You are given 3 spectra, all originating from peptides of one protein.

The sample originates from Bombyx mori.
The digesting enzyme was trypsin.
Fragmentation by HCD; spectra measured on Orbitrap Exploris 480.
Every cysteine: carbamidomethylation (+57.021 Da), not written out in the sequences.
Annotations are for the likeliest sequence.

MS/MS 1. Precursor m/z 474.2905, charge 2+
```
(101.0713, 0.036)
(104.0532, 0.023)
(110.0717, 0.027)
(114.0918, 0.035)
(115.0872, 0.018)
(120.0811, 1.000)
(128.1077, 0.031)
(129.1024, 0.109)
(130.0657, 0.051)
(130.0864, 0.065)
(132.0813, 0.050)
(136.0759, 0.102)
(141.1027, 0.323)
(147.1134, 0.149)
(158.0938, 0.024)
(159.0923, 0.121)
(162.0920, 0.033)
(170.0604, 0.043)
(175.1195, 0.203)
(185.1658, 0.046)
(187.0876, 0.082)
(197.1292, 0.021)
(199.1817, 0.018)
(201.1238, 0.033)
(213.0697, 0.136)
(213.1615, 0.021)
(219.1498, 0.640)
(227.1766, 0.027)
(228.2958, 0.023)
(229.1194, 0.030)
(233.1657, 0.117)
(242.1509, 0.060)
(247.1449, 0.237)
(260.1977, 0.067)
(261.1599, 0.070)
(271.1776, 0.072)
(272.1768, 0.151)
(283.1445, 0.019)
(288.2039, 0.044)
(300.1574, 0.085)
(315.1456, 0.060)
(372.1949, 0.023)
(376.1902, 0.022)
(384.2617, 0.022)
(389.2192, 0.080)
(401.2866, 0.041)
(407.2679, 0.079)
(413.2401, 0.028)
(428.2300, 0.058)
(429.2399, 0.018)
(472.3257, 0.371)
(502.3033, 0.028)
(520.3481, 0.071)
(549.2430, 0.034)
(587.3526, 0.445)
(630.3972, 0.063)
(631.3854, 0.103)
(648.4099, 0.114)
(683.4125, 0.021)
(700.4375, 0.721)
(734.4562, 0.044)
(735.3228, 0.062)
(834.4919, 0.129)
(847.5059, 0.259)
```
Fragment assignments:
y_1 +K 147.1134
y_2 +L 260.1977
y_3 +F 407.2679
y_4 +L 520.3481
y_5 +Q 648.4099
y_6 +W 834.4919
b_3 +LWQ 428.2300
y_1-H2O 129.1024
y_1-NH3 130.0864
y_5-NH3 631.3854
a_2 272.1768
internal QLF 389.2192
internal QLFL 502.3033
imm. Q 101.0713
imm. F 120.0811
imm. W 159.0923
Candidate: LWQLFLK
Reliability: 98%
Looks chimeric with: VFLDALLR (2+), giving y_1 175.1195, b_2 247.1449, y_2 288.2039, y_3 401.2866, y_4 472.3257, y_5 587.3526, y_6 700.4375, y_7 847.5059

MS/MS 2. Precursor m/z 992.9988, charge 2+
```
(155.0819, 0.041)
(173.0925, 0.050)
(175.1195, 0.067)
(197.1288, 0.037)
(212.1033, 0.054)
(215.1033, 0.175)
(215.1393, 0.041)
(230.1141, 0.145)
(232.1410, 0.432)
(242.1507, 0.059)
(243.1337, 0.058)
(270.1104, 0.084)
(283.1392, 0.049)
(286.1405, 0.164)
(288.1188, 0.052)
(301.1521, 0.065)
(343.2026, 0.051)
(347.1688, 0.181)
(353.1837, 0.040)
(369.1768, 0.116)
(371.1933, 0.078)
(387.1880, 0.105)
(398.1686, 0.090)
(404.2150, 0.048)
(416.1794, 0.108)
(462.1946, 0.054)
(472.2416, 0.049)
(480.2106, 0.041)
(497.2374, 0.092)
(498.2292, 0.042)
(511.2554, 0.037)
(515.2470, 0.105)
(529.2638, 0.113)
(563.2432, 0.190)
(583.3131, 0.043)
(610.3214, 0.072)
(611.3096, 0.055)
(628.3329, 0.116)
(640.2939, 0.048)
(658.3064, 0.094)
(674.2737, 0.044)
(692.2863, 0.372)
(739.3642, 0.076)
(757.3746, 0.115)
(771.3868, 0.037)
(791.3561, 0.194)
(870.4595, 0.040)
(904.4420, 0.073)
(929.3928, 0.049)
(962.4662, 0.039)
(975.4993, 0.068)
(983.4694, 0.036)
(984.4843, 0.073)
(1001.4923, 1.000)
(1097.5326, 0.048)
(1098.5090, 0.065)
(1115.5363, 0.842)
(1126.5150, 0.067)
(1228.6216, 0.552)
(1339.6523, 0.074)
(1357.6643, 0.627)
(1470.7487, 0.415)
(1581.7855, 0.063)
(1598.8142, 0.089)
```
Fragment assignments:
y_1 +R 175.1195
y_2 +G 232.1410
y_3 +D 347.1688
y_4 +D 462.1946
y_5 +T 563.2432
y_6 +E 692.2863
y_7 +V 791.3561
y_8 +L 904.4420
y_9 +P 1001.4923
y_10 +N 1115.5363
y_11 +I 1228.6216
y_12 +E 1357.6643
y_13 +L 1470.7487
y_14 +Q 1598.8142
b_2 +VD 215.1033
b_3 +A 286.1405
b_4 +T 387.1880
b_5 +Q 515.2470
b_6 +L 628.3329
b_7 +E 757.3746
b_8 +I 870.4595
y_6-H2O 674.2737
y_10-H2O 1097.5326
y_10-NH3 1098.5090
y_12-H2O 1339.6523
y_14-NH3 1581.7855
b_4-H2O 369.1768
b_5-H2O 497.2374
b_6-H2O 610.3214
b_6-NH3 611.3096
b_7-H2O 739.3642
internal AT-H2O 155.0819
internal AT 173.0925
internal NP 212.1033
internal LE-CO 215.1393
internal TQ 230.1141
internal QL 242.1507
internal LE 243.1337
internal DAT-H2O 270.1104
internal ATQ-H2O 283.1392
internal DAT 288.1188
internal ATQ 301.1521
internal QLE-H2O 353.1837
internal QLE 371.1933
internal DATQ 416.1794
internal TQLE 472.2416
Candidate: VDATQLEINPLVETDDGR
Reliability: 99%

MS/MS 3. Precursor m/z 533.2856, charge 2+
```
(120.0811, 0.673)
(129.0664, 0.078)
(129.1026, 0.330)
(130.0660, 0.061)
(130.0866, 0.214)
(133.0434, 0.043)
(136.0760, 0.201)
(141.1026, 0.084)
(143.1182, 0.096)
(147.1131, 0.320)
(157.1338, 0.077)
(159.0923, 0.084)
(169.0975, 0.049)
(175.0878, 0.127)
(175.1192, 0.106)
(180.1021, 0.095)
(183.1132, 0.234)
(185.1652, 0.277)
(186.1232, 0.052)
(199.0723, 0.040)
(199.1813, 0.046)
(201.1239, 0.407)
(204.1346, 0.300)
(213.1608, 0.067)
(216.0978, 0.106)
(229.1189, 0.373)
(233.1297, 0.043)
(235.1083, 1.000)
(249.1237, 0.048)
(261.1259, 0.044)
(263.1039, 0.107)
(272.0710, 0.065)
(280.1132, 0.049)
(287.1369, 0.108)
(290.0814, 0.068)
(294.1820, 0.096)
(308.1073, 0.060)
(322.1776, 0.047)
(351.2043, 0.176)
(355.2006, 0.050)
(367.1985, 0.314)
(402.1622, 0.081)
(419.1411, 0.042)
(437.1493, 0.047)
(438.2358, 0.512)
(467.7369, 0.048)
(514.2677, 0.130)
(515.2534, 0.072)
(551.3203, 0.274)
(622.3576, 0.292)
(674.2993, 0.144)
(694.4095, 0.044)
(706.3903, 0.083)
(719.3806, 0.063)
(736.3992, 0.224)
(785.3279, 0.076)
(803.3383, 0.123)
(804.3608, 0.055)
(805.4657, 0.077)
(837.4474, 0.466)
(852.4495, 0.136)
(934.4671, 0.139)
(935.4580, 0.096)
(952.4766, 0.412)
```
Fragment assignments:
y_1 +K 147.1131
y_2 +F 294.1820
y_3 +G 351.2043
y_4 +S 438.2358
y_5 +L 551.3203
y_6 +A 622.3576
y_7 +N 736.3992
y_8 +T 837.4474
y_9 +D 952.4766
b_2 +LD 229.1189
y_1-H2O 129.1026
y_1-NH3 130.0866
y_7-NH3 719.3806
y_9-H2O 934.4671
y_9-NH3 935.4580
y_9-H2O++ 467.7369
a_2 201.1239
internal TN 216.0978
internal TNA 287.1369
internal DTNA 402.1622
imm. F 120.0811
Candidate: LDTNALSGFK
Reliability: 99%

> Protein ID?
Succinate--CoA ligase [GDP-forming] subunit beta, mitochondrial (101740061, A0A8R1WKZ5).

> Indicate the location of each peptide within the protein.
LDTNALSGFK (58-67), LWQLFLK (219-225), VDATQLEINPLVETDDGR (226-243).

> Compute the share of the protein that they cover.
Of 421 residues, they cover 35 (8%).